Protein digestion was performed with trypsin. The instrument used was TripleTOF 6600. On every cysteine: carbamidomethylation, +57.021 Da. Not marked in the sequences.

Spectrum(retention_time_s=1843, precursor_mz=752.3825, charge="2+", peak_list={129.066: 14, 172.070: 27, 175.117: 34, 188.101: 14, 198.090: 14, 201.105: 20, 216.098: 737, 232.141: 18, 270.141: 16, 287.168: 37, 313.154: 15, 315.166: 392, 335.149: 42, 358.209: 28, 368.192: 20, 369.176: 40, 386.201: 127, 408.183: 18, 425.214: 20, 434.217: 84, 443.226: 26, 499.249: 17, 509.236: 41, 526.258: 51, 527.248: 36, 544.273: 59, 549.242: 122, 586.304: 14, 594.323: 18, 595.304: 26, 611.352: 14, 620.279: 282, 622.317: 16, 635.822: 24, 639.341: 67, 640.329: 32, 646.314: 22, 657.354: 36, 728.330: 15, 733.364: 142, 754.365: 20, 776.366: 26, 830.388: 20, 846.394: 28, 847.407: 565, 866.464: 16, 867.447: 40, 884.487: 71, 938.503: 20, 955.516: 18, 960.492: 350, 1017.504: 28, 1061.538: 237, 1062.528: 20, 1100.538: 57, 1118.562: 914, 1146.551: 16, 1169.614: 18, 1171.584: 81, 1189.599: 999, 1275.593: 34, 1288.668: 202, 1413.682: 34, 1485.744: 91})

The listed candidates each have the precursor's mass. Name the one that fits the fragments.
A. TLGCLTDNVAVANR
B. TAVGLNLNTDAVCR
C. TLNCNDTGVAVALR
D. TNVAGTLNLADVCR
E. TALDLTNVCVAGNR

Candidate D, TNVAGTLNLADVCR. For the b and y ions, the match counts are 2 for A, 6 for B, 1 for C, 22 for D and 1 for E.

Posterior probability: 0.99
Peaks accounted for: y11 at 1189.60 | y10 at 1118.56 | b2 at 216.10 | y7 at 847.41 | b3 at 315.17 | y8 at 960.49 | y5 at 620.28 | y9 at 1061.54 | y12 at 1288.67 | y6 at 733.36 | b4 at 386.20 | y4 at 549.24 | y3 at 434.22 | y11-H2O at 1171.58 | b9 at 884.49 | b7-H2O at 639.34 | b6 at 544.27 | y10-H2O at 1100.54 | b6-H2O at 526.26 | y2 at 335.15 | b4-NH3 at 369.18 | b9-NH3 at 867.45 | a3 at 287.17 | b6-NH3 at 527.25 | b7 at 657.35 | y1 at 175.12 | b7-NH3 at 640.33 | a4 at 358.21 | b5 at 443.23 | y11^2 at 595.30 | b4-H2O at 368.19 | b5-H2O at 425.21 | b8-NH3 at 754.37 | y7-NH3 at 830.39 | b10-NH3 at 938.50 | b10 at 955.52 | b12 at 1169.61 | b9-H2O at 866.46 | AG internal at 129.07 | y11-H2O^2 at 586.30 | a2 at 188.10 | b2-H2O at 198.09